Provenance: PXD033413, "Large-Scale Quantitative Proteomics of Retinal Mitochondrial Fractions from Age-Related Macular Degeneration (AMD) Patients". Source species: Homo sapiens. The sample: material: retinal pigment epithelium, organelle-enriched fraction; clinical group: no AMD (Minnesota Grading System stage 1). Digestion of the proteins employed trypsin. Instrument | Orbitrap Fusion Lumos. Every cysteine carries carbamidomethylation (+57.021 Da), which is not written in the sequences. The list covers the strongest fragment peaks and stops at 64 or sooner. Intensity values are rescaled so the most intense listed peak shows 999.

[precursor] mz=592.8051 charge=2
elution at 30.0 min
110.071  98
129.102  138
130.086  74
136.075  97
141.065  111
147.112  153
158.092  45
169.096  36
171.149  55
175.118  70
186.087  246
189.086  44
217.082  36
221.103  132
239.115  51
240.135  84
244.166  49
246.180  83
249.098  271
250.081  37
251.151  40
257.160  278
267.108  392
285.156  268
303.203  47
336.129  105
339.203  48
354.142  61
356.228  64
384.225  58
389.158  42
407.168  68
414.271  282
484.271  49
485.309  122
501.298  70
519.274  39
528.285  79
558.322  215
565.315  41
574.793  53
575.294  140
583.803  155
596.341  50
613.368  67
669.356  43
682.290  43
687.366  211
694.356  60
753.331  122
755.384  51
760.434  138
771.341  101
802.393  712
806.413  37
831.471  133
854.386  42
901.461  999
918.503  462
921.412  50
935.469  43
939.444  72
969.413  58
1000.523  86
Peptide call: EHSAFQAPAVK
Match confidence: very high
Backbone bonds with an ion: 9 of 10 | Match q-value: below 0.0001 | Source protein: Translocating chain-associated membrane protein 1 (TRAM1, Q15629) | Location: 325-335 | Organism: Homo sapiens | Neutral mass: 1183.596 Da | Order taken from the database: P8-A9
Ions assigned:
* 110.071 = Imm-H
* 129.102 = y1-H2O
* 130.086 = y1-NH3
* 147.112 = y1
* 169.096 = int AP
* 239.115 = a2
* 240.135 = int APA
* 246.180 = y2
* 249.098 = b2-H2O
* 267.108 = b2
* 336.129 = b3-H2O
* 339.203 = int APAV
* 354.142 = b3
* 407.168 = b4-H2O
* 414.271 = y4
* 485.309 = y5
* 519.274 = y10-H2O++
* 528.285 = y10++
* 583.803 = parent-H2O++
* 596.341 = y6-NH3
* 613.368 = y6
* 682.290 = b6-H2O
* 753.331 = b7-H2O
* 760.434 = y7
* 771.341 = b7
* 831.471 = y8
* 918.503 = y9
* 921.412 = b9-H2O
Another precursor seems to contribute: GGAVVDEGPTGVK (2+, m/z 593.31): b3 186.087, b4 285.156, y3 303.203, b5 384.225, y6 558.322, y7 687.366, y8 802.393, y9 901.461, y10 1000.523